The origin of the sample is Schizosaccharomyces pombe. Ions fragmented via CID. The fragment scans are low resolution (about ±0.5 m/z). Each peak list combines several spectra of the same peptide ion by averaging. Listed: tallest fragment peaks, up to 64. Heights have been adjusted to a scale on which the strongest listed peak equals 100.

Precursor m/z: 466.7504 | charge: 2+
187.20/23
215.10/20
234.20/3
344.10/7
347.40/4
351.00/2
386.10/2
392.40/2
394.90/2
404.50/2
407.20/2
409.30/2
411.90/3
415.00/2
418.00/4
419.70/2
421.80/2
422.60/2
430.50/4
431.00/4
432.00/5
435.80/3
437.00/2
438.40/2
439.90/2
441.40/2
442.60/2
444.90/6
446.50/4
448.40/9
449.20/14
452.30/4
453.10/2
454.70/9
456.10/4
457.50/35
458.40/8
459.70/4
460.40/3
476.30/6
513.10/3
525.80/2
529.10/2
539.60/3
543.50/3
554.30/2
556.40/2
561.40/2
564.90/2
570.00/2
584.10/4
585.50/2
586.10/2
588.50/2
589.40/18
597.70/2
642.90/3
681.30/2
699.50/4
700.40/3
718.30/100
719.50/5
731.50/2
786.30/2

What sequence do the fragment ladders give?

For the precursor at m/z 466.7504 in charge state 2+, the neutral mass is 931.486 Da.

y series, reading in from the C-terminus, initial value water plus a proton (19.018):
y2 234.20: +215.18 = possibly K/Q + S, or N + T (order not shown)
y3 347.40: +113.20 = L/I
y4 476.30: +128.90 = E
y5 589.40: +113.10 = L/I
y6 718.30: +128.90 = E
Between the last y ion and the whole peptide (MH+): 214.19 = possibly D + V, or L/I + T (order not shown)

Stepping through the b ions from the N-terminus, beginning from a proton (1.007):
b2 215.10: +214.09 = possibly D + V, or L/I + T (order not shown)
b3 344.10: +129.00 = E
b(n) 699.50: +355.40 = a stretch that the mass alone does not identify
b(n) 786.30: +86.80 = S
From the end of the b ladder to the whole peptide (MH+, less water): 128.18 = K/Q

What the steps support is [gap 214.09]ELELS(K/Q); they leave the rest open. L stands for leucine or isoleucine, which have the same mass.

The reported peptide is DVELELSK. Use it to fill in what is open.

Gap 214.09 -> DV (214.095)
The whole peptide comes to 931.486 Da, against 931.486 measured.

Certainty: firm
Fragment matches: 187.20: a2+ | 215.10: b2+ | 234.20: y2+ | 344.10: b3+ | 347.40: y3+ | 476.30: y4+ | 589.40: y5+ | 681.30: b6-H2O+ | 699.50: b6+ | 718.30: y6+ | 786.30: b7+